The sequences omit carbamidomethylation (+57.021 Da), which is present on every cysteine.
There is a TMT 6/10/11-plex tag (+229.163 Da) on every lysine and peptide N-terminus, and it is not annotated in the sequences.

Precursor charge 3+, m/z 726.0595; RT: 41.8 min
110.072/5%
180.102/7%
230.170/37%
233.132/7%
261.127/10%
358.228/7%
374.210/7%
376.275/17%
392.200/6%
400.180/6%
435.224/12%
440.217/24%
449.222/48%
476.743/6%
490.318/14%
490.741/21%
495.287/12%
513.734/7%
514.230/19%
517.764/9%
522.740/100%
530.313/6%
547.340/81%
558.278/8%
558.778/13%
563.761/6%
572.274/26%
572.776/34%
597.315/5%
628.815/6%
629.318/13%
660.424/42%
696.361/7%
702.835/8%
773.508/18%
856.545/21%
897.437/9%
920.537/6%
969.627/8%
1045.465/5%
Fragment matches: b(7)^2 (522.740), y(3) (547.340), b(6)^2 (449.222), y(4) (660.424), tag ion (230.170), b(8)^2 M+1 (572.776), b(8)^2 (572.274), b(6)-H2O^2 (440.217), y(6)-CH4SO (856.545), b(7)-NH3^2 (514.230), y(5) (773.508), y(1) (376.275), y(2) (490.318), b(2) (495.287), internal IM(ox) (261.127), b(6) (897.437), y(7)-CH4SO (969.627), internal IM(ox)-CO (233.132), b(7)-H2O^2 (513.734), internal IM(ox)L (374.210), b(4) (696.361), b(1) (358.228), b(8)-NH3^2 (563.761), b(9)^2 (628.815), y(6) (920.537), b(5)^2 (392.200), y(3)-NH3 (530.313), Imm-H (110.072)
Ranking:
- QHSNSNM(ox)VIM(ox)LIGNK: 99%
Precursor error: +1.0 ppm
Matched intensity: 84%
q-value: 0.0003
Residues the ladder does not order: S3-N4

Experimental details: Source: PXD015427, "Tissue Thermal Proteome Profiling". The material is from Rattus norvegicus. Thermal proteome profiling is applied to tissues from animals dosed with the histone deacetylase inhibitor panobinostat, and to whole blood, to map proteome-wide thermal stability and organ-specific target and off-target engagement. Samples heated across a temperature range are multiplexed with TMT10 labels, so each run holds several temperature points. The peptides result from digestion with trypsin. Acquired on Q Exactive with HCD.